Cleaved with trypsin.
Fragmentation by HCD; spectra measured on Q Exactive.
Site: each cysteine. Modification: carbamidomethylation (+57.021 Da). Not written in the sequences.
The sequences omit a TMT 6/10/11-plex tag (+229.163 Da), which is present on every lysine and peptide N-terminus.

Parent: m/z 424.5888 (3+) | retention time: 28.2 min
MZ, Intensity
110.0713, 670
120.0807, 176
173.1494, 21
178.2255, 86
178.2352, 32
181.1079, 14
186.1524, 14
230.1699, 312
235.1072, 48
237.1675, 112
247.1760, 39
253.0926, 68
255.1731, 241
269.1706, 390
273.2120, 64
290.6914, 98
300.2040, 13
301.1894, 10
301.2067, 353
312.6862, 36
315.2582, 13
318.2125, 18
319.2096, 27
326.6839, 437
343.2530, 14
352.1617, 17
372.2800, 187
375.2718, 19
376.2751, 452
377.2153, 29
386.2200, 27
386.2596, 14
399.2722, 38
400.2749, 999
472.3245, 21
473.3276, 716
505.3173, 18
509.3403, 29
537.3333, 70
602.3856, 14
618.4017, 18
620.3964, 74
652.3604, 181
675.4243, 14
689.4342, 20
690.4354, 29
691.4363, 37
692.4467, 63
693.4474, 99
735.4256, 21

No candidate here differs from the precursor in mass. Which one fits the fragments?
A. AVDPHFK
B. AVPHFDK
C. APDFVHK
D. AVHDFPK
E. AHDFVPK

Answer: D

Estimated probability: 0.99
Assignments:
- 110.0713: imm(H)
- 120.0807: imm(F)
- 230.1699: cleaved tag
- 237.1675: y2++
- 253.0926: int(HD)
- 269.1706: b3++
- 273.2120: a1
- 301.2067: b1
- 326.6839: b4++
- 352.1617: int(VHD)
- 372.2800: a2
- 376.2751: y1
- 400.2749: b2
- 473.3276: y2
- 509.3403: a3
- 537.3333: b3
- 602.3856: y3-H2O
- 620.3964: y3
- 652.3604: b4
- 735.4256: y4